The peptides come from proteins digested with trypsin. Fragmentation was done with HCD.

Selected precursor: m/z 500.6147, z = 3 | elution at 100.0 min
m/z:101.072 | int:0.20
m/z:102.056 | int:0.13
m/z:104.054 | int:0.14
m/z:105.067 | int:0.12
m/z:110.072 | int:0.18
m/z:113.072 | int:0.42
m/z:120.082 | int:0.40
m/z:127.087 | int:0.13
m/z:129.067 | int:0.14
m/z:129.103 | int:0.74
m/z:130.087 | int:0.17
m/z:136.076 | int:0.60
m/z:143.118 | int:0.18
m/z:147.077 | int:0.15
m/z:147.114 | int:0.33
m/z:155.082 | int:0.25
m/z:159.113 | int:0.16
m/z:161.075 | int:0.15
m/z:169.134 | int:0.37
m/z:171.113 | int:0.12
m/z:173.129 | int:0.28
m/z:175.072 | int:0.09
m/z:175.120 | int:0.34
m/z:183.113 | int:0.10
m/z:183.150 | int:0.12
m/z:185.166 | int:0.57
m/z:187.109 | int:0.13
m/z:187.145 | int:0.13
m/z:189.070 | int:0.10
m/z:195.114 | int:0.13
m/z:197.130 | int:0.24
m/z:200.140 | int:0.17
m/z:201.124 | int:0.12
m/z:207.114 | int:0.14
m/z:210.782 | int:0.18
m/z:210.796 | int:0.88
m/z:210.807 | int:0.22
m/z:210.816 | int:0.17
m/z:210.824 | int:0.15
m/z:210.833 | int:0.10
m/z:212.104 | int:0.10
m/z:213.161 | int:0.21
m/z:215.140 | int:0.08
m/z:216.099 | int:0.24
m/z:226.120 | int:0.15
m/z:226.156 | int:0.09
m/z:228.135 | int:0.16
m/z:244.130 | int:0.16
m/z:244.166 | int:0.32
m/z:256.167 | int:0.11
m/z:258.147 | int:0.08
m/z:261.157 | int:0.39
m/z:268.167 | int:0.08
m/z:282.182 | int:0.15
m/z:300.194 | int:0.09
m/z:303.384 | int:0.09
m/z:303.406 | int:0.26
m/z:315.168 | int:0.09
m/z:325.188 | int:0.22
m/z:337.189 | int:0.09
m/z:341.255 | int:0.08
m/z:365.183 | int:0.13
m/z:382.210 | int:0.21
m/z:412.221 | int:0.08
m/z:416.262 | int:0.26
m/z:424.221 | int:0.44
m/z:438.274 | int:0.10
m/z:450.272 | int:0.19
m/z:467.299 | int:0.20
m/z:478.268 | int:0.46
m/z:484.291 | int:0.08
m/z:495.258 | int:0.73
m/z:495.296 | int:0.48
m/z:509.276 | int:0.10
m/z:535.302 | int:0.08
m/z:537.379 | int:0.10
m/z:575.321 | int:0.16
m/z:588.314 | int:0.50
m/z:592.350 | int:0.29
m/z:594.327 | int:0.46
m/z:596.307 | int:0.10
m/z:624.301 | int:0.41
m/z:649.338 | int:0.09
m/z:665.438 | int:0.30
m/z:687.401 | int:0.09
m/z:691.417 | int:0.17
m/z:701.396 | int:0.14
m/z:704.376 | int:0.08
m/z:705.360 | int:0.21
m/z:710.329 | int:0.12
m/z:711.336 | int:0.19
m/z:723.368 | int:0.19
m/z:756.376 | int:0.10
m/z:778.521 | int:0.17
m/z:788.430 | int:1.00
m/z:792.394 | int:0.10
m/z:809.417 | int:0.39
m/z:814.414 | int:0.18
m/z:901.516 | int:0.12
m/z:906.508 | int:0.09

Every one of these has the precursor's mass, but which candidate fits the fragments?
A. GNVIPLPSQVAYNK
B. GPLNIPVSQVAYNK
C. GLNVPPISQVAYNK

B, i.e. GPLNIPVSQVAYNK.

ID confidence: secure, 99%
Identified fragments:
ion	m/z
y1	147.114
y2	261.157
y3	424.221
y4	495.258
y5	594.327
y7	809.417
b2	155.082
b3	268.167
b4	382.210
b5	495.296
b6	592.350
b7	691.417
b9	906.508
y1-H2O	129.103
y1-NH3	130.087
y2-NH3	244.130
y6-NH3	705.360
y7-NH3	792.394
b4-NH3	365.183
b5-NH3	478.268
b6-NH3	575.321
a2	127.087
a5	467.299
VSQ internal	315.168
PLN internal	325.188
PVSQ internal	412.221
PLNI internal	438.274
imm Q	101.072
imm Y	136.076